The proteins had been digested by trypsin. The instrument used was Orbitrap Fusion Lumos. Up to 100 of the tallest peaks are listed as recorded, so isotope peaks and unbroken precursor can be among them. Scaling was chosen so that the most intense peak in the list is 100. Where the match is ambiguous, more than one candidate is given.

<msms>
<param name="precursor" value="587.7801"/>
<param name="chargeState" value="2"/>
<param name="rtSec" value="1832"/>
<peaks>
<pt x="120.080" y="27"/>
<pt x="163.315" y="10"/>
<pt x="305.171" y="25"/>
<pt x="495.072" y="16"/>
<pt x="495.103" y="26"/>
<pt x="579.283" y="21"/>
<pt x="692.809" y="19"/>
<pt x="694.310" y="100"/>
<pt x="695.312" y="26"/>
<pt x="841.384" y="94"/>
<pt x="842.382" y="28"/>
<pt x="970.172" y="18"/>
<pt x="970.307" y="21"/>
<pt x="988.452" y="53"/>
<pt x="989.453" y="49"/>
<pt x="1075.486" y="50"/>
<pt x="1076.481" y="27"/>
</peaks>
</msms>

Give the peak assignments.
120.08 [imm(F)], 579.28 [y(4)], 694.31 [y(5)], 695.31 [y(5) M+1], 841.38 [y(6)], 842.38 [y(6) M+1], 988.45 [y(7)], 989.45 [y(7) M+1], 1075.49 [y(8)], 1076.48 [y(8) M+1]

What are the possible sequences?
VSFFDFQER
Match confidence: very high, 99%
Alternative assignments: none close

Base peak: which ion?
m/z 694.310 is assigned as y(5), that is, the last 5 residues (DFQER), charge 1+.

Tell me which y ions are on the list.
y4, y5, y6, y7 and y8.